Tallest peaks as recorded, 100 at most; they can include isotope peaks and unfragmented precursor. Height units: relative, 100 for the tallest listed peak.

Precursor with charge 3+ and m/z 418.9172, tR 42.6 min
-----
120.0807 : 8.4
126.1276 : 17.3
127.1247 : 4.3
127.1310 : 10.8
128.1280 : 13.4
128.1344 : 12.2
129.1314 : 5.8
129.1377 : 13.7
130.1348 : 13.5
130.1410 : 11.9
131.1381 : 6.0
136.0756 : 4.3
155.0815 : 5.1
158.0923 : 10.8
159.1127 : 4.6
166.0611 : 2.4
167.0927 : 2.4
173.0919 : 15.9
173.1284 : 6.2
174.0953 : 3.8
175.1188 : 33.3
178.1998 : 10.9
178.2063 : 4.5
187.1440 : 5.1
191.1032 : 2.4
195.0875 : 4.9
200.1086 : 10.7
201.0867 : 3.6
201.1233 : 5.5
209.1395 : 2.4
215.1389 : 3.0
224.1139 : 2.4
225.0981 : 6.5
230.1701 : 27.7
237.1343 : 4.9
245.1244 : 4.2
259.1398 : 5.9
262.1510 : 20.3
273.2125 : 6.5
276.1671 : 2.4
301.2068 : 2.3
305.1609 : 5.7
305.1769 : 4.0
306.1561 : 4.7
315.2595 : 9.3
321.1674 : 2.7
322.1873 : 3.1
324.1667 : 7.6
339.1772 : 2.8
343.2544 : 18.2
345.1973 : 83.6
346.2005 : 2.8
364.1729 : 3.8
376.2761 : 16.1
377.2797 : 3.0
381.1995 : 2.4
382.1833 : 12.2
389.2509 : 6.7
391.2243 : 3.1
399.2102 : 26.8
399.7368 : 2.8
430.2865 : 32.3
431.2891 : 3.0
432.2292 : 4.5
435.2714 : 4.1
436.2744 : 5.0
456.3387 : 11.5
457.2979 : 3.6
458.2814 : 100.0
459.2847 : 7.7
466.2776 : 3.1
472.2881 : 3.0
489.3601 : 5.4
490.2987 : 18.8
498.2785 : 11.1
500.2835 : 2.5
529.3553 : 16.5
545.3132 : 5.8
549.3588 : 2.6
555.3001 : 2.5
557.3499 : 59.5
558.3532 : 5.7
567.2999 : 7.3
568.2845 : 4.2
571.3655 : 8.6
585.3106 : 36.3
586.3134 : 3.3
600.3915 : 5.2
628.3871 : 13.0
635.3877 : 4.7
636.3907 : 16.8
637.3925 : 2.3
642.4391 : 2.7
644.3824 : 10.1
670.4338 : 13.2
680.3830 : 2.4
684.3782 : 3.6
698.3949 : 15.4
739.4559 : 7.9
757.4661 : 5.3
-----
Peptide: (tmt)-DLVLSVHSR
Conf.: secure
Mods: a TMT 6/10/11-plex tag on the N-terminus
Elemental formula: C52[13C]4H96N15[15N]O16
Explained intensity: 69%
Protein match: Spliceosome associated factor 3, U4/U6 recycling protein (Sart3, Q9JLI8)
Position in protein: 363-371
Species: Mus musculus
Fragment ions: 126.13 -> reporter ion; 127.12 -> reporter ion; 127.13 -> reporter ion; 128.13 -> reporter ion; 128.13 -> reporter ion; 129.13 -> reporter ion; 129.14 -> reporter ion; 130.13 -> reporter ion; 130.14 -> reporter ion; 131.14 -> reporter ion; 158.09 -> y1-NH3; 173.13 -> int. LS-CO; 175.12 -> y1; 191.10 -> y3-H2O²⁺; 200.11 -> y3²⁺; 201.12 -> int. LS; 209.14 -> int. VH-CO; 225.10 -> int. HS; 230.17 -> whole tag; 237.13 -> int. VH; 245.12 -> y2-NH3; 262.15 -> y2; 306.16 -> int. SVH-H2O; 324.17 -> int. SVH; 345.20 -> b1; 346.20 -> b1 isotope; 381.20 -> y3-H2O; 382.18 -> y3-NH3; 399.21 -> y3; 430.29 -> a2; 431.29 -> a2 isotope; 458.28 -> b2; 459.28 -> b2 isotope; 498.28 -> y4; 529.36 -> a3; 557.35 -> b3; 558.35 -> b3 isotope; 567.30 -> y5-H2O; 568.28 -> y5-NH3; 585.31 -> y5; 586.31 -> y5 isotope; 642.44 -> a4; 670.43 -> b4; 680.38 -> y6-H2O; 698.39 -> y6; 739.46 -> b5-H2O; 757.47 -> b5

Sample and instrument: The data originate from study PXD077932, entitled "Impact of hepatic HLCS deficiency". Origin (species): Mus musculus. Sample details: run type: fraction series; material: liver; genotype: Hlcs floxed; time: 24 h fasted; tmt mix: eGFP-injected control and iCre-injected Hlcs liver knockout; fraction: 4. Digest: trypsin. Precursors were fragmented using HCD; instrument: Orbitrap Fusion Lumos.